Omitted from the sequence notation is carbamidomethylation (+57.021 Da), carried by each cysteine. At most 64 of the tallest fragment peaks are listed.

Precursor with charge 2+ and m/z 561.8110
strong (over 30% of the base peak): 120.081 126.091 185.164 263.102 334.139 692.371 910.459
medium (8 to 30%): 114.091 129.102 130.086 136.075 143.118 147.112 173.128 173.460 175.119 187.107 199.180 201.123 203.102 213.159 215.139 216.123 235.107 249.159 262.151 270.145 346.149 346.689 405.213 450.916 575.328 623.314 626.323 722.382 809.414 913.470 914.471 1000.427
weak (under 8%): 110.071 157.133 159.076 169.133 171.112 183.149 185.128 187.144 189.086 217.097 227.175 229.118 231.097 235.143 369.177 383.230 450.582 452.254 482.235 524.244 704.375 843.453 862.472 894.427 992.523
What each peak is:
  120.081 imm. F
  175.119 y1
  185.164 a2
  213.159 b2
  262.151 y2
  383.230 b4-H2O
  405.213 y7++
  524.244 y4
  623.314 y5
  704.375 y6-H2O
  722.382 y6
  809.414 y7
  843.453 b8-H2O
  910.459 y8
Call: VITSVVFDSR (confident, 98%)
Calculated monoisotopic mass: 1121.6081 Da | Precursor error: -0.6 ppm | Bonds covered: 7 of 9 | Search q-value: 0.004 | Precursor neutral mass: 1121.607 Da | Residues the ladder does not order: V1-I2, F7-D8

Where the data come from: Cecal microbial cells incubated anaerobically at 37 °C in 10-fold diluted Gifu medium with 4 g/l inulin or U-13C-inulin; proteins trypsin-digested; label-free DDA LC-MS/MS on Orbitrap Fusion. The proteins were cleaved with trypsin. These are HCD spectra acquired on Orbitrap Fusion.